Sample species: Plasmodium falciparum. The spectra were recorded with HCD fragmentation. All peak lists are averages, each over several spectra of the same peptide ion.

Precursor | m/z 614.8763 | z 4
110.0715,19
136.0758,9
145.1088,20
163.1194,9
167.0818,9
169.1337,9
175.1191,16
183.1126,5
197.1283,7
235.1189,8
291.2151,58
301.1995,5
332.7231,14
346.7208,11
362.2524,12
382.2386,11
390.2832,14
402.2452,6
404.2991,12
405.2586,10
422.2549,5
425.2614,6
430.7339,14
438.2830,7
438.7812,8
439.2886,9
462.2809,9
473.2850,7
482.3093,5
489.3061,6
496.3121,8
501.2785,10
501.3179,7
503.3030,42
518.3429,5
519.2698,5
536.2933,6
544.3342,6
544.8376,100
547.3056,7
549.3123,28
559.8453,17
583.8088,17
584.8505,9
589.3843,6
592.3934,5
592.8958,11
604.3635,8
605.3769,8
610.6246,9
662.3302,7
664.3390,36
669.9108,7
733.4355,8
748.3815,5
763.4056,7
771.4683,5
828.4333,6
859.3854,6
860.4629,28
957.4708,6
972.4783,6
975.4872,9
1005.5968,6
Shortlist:
* [+144.1021]-K[+144.1021]QFALEILHPNK[+144.1021]GSVAK[+144.1021]	99%
Modified residues: an iTRAQ 4-plex tag on the N-terminus, an iTRAQ 4-plex tag on K1, an iTRAQ 4-plex tag on K12 and an iTRAQ 4-plex tag on K17
Formula: C102[13C]12H190N28[15N]4O27
Order not shown by the fragments: K1-F3, L8-H9, G13-V15
Peak identities: y1 291.2151 | y2 362.2524 | y5 605.3769 | y6 2+ 439.2886 | y7 2+ 496.3121 | y8 2+ 544.8376 | y10 2+ 669.9108 | b3 2+ 346.7208 | b4 2+ 382.2386 | b5 2+ 438.7812 | b6 1005.5968 | b6 2+ 503.3030 | b7 2+ 559.8453 | b10 2+ 733.4355 | y9-H2O 2+ 604.3635 | parent-NH3 4+ 610.6246 | internal-HP 235.1189 | Imm-H 110.0715 | cleaved tag 145.1088